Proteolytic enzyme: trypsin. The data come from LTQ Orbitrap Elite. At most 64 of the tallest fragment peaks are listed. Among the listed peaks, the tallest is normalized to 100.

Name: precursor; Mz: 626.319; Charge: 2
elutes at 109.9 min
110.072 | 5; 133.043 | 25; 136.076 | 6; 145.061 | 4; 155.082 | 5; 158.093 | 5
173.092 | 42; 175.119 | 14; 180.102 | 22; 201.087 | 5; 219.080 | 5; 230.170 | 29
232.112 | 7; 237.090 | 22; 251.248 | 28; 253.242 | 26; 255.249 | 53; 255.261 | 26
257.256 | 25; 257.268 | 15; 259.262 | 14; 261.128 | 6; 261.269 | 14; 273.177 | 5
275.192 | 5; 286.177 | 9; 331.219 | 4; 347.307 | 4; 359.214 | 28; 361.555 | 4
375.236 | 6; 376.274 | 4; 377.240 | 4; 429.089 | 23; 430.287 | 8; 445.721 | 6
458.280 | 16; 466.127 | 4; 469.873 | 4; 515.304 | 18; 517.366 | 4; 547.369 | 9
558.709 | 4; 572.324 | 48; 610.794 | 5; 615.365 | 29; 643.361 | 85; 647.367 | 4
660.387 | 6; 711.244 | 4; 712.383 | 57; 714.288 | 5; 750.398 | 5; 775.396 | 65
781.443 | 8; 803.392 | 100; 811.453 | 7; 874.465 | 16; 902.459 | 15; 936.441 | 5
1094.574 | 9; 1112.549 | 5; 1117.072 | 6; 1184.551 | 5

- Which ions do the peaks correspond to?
  m/z 237.09: y2+ +M[+15.9949]A
m/z 359.21: b1+ +[+229.1629]-E
m/z 458.28: b2+ +V
m/z 515.30: b3+ +G
m/z 572.32: b4+ +G
m/z 643.36: b5+ +A
m/z 803.39: b6+ +C[+57.0215]
m/z 902.46: b7+ +V
m/z 173.09: y2-CH4SO+
m/z 219.08: y2-H2O+
m/z 286.18: y3-CH4SO+
m/z 331.22: a1+
m/z 430.29: a2+
m/z 615.37: a5+
m/z 775.40: a6+
m/z 874.47: a7+
m/z 133.04: C(cam) immonium
m/z 230.17: tag ion

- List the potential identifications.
  1) [+229.1629]-EVGGAC[+57.0215]VLM[+15.9949]A - firm, 99%

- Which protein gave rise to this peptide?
  Large ribosomal subunit protein uL15 (A0A3Q2D335), residues 139 to 148.

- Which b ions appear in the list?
  b1, b2, b3, b4, b5, b6 and b7.

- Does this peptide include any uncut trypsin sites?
  No site was missed.

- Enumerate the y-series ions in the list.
  y2.